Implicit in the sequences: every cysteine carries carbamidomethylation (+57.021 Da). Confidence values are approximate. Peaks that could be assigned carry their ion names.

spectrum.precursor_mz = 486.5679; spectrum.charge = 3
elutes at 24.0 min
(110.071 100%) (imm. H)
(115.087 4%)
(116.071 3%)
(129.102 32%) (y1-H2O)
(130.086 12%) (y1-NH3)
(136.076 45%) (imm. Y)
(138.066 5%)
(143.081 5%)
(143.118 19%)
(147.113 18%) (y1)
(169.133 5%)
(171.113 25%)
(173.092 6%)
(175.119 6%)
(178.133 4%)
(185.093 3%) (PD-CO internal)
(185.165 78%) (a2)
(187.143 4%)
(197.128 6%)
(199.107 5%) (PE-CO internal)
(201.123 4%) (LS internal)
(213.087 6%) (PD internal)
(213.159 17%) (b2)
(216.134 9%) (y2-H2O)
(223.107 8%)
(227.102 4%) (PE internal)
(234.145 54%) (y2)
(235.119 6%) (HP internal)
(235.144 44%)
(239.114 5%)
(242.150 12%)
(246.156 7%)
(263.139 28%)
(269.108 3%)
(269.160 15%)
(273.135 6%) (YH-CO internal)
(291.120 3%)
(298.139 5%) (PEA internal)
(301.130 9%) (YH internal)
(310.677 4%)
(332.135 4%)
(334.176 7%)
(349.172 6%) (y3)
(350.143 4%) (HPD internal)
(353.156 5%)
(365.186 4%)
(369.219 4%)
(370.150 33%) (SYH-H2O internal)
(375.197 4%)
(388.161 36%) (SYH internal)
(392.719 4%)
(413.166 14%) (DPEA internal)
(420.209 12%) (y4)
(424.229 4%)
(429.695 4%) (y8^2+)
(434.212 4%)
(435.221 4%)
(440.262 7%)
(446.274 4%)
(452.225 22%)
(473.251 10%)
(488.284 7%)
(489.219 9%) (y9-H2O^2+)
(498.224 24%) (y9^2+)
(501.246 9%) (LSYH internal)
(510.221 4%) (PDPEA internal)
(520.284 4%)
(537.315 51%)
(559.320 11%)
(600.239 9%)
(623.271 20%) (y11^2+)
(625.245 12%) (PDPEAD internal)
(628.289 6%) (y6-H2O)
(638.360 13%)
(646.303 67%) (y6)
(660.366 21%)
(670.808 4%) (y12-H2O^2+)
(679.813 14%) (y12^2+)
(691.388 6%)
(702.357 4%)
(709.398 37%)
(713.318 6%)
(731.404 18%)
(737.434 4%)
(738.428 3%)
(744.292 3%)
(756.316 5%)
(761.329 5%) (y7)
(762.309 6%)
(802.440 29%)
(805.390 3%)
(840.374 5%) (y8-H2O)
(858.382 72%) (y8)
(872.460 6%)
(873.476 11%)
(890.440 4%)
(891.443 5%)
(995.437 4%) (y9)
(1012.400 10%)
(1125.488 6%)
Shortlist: {"VLSYHPDPEADSK": 0.99}
Mods: none
Formula: C64H96N16O23
Bond coverage: 10 of 12
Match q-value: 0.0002
Organism: Toxoplasma gondii
Observed mass: 1456.682 Da
Order not shown by the fragments: S3-Y4, P8-E9

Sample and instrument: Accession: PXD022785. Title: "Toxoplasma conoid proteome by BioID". The sample originates from Toxoplasma gondii RH. Proteolytic enzyme: trypsin. Instrument for these spectra: Q Exactive.